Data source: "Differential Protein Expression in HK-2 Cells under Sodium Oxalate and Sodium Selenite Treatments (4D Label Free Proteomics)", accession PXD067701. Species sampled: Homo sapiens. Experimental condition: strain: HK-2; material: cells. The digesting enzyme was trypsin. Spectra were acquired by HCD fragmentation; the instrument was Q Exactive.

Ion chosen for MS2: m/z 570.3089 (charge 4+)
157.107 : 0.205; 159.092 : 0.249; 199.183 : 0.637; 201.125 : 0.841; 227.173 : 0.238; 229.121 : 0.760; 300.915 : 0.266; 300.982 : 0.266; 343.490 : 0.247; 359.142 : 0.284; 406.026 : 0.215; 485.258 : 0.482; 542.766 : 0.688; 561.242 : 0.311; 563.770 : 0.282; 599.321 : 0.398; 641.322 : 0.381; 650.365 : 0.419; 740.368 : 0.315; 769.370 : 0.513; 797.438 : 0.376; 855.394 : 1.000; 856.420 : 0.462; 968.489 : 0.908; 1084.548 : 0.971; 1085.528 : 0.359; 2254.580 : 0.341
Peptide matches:
1. N(+0.98)GWKPVGDLLIDSLQDHIEK: 85%
Modified residues: deamidation on N1; Molecular formula: C102H160N26O33; Monoisotopic mass: 2277.1641 Da; Precursor mass error: +18.6 ppm; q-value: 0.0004; Protein: Utrophin (UTRN, P46939); Residues: 2715-2734
Marked peaks: [(641.322, "y5"), (769.370, "y6"), (485.258, "y8(2+)"), (1084.548, "y9"), (542.766, "y9(2+)"), (599.321, "y10(2+)"), (359.142, "b3"), (740.368, "b7"), (855.394, "b8"), (968.489, "b9"), (201.125, "int(SL)"), (159.092, "W immonium")]